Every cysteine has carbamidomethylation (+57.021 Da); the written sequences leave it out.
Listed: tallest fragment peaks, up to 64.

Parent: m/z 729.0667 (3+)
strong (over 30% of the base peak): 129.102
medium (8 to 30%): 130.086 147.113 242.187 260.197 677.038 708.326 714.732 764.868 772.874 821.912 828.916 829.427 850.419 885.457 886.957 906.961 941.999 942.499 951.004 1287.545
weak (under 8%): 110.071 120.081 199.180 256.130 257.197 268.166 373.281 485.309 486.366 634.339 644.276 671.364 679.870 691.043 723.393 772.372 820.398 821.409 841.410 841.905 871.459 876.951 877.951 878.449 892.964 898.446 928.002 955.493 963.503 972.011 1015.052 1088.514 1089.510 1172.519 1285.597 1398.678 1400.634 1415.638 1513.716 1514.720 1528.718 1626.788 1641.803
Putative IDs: no confident match
Measured neutral mass: 2184.178 Da

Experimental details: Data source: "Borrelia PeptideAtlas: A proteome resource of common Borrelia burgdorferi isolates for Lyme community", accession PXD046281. Biological source: Borreliella burgdorferi. The sample: run type: fraction series; strain: B31-5A4; extract: total proteome, high pH reversed-phase fractionation; fraction: fraction 13.